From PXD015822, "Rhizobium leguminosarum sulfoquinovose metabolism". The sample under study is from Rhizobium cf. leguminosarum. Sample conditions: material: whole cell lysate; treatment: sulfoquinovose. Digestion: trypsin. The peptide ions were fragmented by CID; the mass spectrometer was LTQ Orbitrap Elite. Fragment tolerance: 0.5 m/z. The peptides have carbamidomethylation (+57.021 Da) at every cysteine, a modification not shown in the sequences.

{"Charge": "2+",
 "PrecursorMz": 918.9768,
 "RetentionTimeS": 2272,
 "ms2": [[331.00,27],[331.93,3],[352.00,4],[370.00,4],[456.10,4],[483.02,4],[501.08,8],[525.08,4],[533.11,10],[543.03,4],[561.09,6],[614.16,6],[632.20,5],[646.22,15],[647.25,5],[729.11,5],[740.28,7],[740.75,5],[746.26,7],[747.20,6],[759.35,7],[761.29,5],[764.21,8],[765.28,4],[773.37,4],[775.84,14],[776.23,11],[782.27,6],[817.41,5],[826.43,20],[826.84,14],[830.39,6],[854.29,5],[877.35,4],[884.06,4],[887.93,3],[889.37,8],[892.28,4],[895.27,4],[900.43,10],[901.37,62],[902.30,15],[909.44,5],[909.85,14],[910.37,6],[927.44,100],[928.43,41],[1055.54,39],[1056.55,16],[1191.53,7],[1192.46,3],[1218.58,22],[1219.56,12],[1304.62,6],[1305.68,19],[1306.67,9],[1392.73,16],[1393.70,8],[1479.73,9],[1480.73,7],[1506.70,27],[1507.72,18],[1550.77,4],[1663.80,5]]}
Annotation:
y3 +GVR	331.00
y5 +SN(+0.98)	533.11
y6 +L	646.22
y7 +I	759.35
y8 +A	830.39
y9 +P	927.44
y10 +K	1055.54
y11 +Y	1218.58
y12 +S	1305.68
y13 +S	1392.73
y14 +S	1479.73
y14 2+	740.28
y15 +A	1550.77
y15 2+	775.84
y16 2+ +T	826.43
b8	782.27
b12	1191.53
b13 +L	1304.62
b15 +SN(+0.98)	1506.70
y9-H2O	909.44
b8-H2O	764.21
b9-H2O	892.28
precursor-H2O 2+	909.85
y6 iso1	647.25
y9 iso1	928.43
y10 iso1	1056.55
b12 iso1	1192.46
y11 iso1	1219.56
y12 iso1	1306.67
y13 iso1	1393.70
y14 iso1	1480.73
b15 iso1	1507.72
Top candidate: GQTASSSYKPAILSN(+0.98)GVR (confidence 98%)
Mass error: +0.7 ppm
Matched intensity: 68%
Cleavages seen: 13 of 17
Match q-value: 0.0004
Order not shown by the fragments: G1-Q2, S14-N15, G16-R18